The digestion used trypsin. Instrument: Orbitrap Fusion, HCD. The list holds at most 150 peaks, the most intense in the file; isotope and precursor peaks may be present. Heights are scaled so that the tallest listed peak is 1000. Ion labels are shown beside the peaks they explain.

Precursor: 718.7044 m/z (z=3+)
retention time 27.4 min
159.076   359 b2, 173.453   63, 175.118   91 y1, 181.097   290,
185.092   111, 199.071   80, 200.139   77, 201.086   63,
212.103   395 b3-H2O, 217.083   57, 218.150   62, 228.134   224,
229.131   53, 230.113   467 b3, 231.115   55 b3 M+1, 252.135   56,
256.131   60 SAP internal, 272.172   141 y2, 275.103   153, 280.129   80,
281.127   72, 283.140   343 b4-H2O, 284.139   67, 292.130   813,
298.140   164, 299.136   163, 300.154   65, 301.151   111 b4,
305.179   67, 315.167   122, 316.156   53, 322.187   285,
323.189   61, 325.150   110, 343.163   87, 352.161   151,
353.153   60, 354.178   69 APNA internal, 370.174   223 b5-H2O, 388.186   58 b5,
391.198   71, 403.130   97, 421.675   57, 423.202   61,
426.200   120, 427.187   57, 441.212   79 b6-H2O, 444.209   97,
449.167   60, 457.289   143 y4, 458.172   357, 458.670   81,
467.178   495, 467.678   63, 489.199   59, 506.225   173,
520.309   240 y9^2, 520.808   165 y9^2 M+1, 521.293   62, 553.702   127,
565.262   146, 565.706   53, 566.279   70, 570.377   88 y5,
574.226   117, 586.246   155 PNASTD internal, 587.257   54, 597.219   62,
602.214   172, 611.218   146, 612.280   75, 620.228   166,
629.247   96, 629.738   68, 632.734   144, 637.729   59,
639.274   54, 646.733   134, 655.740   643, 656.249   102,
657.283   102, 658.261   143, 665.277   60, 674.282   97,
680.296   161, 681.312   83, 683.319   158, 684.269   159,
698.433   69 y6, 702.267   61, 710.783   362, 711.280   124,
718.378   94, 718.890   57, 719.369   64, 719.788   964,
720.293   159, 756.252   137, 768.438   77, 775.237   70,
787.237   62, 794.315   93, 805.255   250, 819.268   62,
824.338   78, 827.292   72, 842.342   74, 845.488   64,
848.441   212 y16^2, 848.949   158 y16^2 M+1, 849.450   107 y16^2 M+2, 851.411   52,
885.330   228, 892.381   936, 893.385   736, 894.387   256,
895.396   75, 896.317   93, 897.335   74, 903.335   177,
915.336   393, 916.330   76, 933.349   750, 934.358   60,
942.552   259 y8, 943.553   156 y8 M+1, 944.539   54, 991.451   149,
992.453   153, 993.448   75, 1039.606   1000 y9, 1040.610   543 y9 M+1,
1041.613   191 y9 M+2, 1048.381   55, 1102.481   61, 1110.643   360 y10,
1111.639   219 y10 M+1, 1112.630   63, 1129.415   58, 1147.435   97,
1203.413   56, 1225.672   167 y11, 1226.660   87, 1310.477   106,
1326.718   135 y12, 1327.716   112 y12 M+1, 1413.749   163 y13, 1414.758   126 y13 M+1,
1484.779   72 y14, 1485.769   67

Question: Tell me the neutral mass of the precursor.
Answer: From (m/z − 1.00728) × 3 we get 2153.091 Da.

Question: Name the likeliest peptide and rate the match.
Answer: SAAASAPNASTDAPPFQLGKPR
How sure: 99%
Could also be: none

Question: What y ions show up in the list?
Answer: y1, y2, y4, y5, y6, y8, y9, y10, y11, y12, y13, y14 and y16.

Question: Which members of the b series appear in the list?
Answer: b2, b3, b4 and b5.